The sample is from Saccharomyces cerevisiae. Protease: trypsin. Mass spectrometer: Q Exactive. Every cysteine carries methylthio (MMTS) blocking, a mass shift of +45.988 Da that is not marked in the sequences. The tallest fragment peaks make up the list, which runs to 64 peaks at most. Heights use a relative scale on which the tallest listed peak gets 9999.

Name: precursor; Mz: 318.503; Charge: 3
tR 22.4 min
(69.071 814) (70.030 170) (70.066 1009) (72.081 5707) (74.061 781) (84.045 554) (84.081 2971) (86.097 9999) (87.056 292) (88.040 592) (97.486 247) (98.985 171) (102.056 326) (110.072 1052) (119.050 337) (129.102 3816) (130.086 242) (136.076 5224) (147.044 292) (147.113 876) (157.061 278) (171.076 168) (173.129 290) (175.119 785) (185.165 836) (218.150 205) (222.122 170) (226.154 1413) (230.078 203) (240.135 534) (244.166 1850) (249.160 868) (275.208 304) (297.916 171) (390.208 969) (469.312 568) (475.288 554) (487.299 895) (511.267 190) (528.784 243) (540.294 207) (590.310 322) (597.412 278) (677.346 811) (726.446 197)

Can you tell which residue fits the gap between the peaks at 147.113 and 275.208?
That is a gap of 128.095, so it matches lysine (K) (residue mass 128.095).

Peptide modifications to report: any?
No reportable modification.

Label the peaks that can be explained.
74.061 y1(2+); 84.045 imm. E-H2O; 84.081 imm. K-NH3; 86.097 imm. L/I; 88.040 imm. D; 102.056 imm. E; 129.102 y1-H2O; 130.086 y1-NH3; 136.076 imm. Y; 147.113 y1; 249.160 a2; 275.208 y2; 475.288 y4; 590.310 y5; 677.346 y6

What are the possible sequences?
YISDAEKK [very high, 98%]

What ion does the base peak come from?
At m/z 86.097 the ion is imm. L/I, which denotes the immonium ion of leucine or isoleucine.

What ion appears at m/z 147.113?
The signal at m/z 147.113 corresponds to y1, namely the last residue (K), charge 1+.